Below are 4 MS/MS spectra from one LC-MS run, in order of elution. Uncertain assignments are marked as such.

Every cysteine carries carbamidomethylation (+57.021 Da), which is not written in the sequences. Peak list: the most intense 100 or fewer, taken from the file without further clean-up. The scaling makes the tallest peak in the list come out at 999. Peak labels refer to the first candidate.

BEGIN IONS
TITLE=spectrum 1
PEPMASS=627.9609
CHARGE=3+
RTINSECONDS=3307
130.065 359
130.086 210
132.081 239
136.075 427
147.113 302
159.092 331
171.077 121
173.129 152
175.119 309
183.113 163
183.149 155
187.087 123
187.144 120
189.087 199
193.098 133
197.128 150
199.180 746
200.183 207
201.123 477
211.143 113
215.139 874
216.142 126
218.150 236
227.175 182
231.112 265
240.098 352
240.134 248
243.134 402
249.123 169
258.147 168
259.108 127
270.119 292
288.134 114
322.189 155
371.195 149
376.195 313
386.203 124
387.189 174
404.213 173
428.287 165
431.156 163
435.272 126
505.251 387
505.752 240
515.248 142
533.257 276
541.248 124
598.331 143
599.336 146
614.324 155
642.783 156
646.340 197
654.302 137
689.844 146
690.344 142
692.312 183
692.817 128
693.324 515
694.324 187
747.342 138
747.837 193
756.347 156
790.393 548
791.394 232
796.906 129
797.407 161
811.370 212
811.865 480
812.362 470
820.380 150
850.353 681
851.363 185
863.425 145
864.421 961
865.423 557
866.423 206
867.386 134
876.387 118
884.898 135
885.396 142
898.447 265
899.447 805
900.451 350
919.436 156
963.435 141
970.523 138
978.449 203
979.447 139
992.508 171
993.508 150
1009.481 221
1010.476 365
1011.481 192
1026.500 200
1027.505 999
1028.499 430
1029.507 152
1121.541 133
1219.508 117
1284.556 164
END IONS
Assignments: y1 = 147.113 | y3 = 404.213 | y4 = 533.257 | y5 = 646.340 | y7 = 790.393 | y8 = 919.436 | y11 = 1284.556 | y11++ = 642.783 | y12++ = 692.312 | y13++ = 756.347 | y14++ = 820.380 | y15++ = 884.898 | b2 = 243.134 | b3 = 371.195 | b7 = 850.353 | b8 = 963.435 | y1-NH3 = 130.086 | y2-H2O = 258.147 | y3-H2O = 386.203 | y3-NH3 = 387.189 | y4-H2O = 515.248 | y13-H2O++ = 747.342 | y13-NH3++ = 747.837 | y14-H2O++ = 811.370 | y14-NH3++ = 811.865 | y15-NH3++ = 876.387 | b11-NH3 = 1219.508 | a2 = 215.139 | a2 isotope = 216.142 | y12++ isotope = 692.817 | y7 isotope = 791.394 | y14-NH3++ isotope = 812.362 | b7 isotope = 851.363 | y15++ isotope = 885.396
Peptide call: LEQQVDDLEGSLEQEK plus a sodium ion in place of a proton (+21.982 Da), site not determined
Posterior probability: 90%

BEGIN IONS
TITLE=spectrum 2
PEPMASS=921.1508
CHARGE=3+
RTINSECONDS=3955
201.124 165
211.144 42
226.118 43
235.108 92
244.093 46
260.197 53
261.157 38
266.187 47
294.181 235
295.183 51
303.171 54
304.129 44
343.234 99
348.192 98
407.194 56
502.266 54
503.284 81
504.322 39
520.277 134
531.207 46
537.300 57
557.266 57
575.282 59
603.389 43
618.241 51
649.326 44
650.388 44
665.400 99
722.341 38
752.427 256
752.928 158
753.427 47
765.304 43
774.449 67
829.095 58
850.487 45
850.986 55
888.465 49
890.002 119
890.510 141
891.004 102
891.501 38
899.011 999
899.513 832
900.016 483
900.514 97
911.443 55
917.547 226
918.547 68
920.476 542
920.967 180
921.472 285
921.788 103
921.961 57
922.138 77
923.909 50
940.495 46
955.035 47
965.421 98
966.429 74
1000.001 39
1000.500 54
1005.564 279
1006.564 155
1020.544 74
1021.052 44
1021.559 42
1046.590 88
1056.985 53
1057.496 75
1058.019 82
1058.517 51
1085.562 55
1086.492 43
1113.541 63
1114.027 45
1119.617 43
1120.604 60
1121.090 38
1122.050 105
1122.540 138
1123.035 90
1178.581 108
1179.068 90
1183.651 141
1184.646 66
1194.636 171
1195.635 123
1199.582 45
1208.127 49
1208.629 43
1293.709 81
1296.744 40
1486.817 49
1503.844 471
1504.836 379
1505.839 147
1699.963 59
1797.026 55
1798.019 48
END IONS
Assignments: y3 = 343.234 | y6 = 665.400 | y10 = 1194.636 | y11 = 1293.709 | y13 = 1503.844 | y13++ = 752.427 | y15 = 1699.963 | y15++ = 850.487 | y16 = 1797.026 | y16++ = 899.011 | y18++ = 1020.544 | y20++ = 1120.604 | b2 = 201.124 | b3 = 348.192 | b7 = 722.341 | b9 = 965.421 | y13-NH3 = 1486.817 | y16-NH3++ = 890.510 | b6-H2O = 575.282 | internal PL = 211.144 | internal PQ = 226.118 | internal FS = 235.108 | internal EN = 244.093 | internal PPV = 294.181 | internal PPVPL = 504.322 | internal PPVPLV = 603.389 | internal PPV isotope = 295.183 | y13++ isotope = 752.928 | y13++ 2nd isotope = 753.427 | y15++ isotope = 850.986 | y16-NH3++ isotope = 891.004 | y16-NH3++ 2nd isotope = 891.501 | y16++ isotope = 899.513 | y16++ 2nd isotope = 900.016 | y16++ 3rd isotope = 900.514 | b9 isotope = 966.429 | y18++ isotope = 1021.052 | y18++ 2nd isotope = 1021.559 | y10 isotope = 1195.635 | y13 isotope = 1504.836 | y13 2nd isotope = 1505.839 | y16 isotope = 1798.019
Peptide call: SLFSSAENEPPVPLVGNW[+15.9949]RPPQPVK
Posterior probability: 70%

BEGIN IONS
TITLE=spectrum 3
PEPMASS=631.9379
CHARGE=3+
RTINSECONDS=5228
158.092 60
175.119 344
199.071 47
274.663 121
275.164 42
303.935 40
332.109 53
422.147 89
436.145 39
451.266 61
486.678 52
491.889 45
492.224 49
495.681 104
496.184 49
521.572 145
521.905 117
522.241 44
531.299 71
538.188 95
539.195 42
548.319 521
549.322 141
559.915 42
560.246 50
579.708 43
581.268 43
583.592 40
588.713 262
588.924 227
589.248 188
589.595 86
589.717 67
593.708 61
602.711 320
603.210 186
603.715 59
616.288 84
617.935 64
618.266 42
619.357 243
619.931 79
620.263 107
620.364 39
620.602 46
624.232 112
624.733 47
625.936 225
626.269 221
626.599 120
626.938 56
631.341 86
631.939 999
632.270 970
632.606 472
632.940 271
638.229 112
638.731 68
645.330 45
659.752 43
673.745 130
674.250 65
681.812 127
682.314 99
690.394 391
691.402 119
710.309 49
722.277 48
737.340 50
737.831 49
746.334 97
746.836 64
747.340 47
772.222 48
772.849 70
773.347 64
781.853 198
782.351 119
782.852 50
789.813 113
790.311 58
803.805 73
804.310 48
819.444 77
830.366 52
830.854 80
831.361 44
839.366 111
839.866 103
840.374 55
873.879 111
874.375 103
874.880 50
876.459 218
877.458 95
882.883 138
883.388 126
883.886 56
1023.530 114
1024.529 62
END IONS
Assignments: y1 = 175.119 | y3 = 451.266 | y4 = 548.319 | y4++ = 274.663 | y5 = 619.357 | y6 = 690.394 | y7 = 819.444 | y8 = 876.459 | y9 = 1023.530 | b7 = 772.222 | y1-NH3 = 158.092 | prec-H2O+++ = 625.936 | prec+++ = 631.939 | y4++ isotope = 275.164 | y4 isotope = 549.322 | y5 isotope = 620.364 | prec-H2O+++ isotope = 626.269 | prec-H2O+++ 2nd isotope = 626.599 | prec-H2O+++ 3rd isotope = 626.938 | prec+++ isotope = 632.270 | prec+++ 2nd isotope = 632.606 | prec+++ 3rd isotope = 632.940 | y6 isotope = 691.402 | y8 isotope = 877.458 | y9 isotope = 1024.529
Peptide call: SS[+79.9663]DAEMAVFGEAAPYLR
Posterior probability: 50%
Other contenders: S[+79.9663]SDAEMAVFGEAAPYLR, 45%
The site of the modification is ambiguous.

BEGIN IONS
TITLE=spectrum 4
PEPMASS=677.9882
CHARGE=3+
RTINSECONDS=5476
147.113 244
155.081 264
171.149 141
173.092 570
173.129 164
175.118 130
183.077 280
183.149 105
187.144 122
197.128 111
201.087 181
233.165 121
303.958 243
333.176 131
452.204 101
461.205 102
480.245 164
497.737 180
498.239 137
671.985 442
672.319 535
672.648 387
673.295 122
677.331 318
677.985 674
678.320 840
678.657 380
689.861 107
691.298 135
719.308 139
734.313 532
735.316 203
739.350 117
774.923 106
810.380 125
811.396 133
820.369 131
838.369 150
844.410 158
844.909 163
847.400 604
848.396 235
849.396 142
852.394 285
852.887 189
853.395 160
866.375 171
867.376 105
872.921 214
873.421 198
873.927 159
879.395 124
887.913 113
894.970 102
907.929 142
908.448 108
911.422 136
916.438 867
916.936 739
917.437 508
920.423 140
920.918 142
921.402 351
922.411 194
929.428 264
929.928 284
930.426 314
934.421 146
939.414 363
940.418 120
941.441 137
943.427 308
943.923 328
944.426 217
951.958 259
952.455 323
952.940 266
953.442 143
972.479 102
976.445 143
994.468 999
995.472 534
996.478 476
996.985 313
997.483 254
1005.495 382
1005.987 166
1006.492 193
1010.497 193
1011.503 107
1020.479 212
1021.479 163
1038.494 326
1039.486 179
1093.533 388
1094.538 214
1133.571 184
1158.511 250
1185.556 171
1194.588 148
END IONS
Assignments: none made
Peptide call: not identified

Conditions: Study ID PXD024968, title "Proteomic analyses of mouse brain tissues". Source species: Mus musculus. The study examines brain proteome changes in a creatine transporter (Slc6a8) knockout mouse model of creatine transporter deficiency and the effect of intranasal dodecyl creatine ester treatment. Label-free proteomics was done on cortex, hippocampus, cerebellum, brain stem and muscle from wild-type, vehicle-treated knockout and treated knockout mice (8 per group). This run set holds vehicle-treated knockout and wild-type mice. The digest was prepared with trypsin. Instrument: Q Exactive HF (fragmentation by HCD).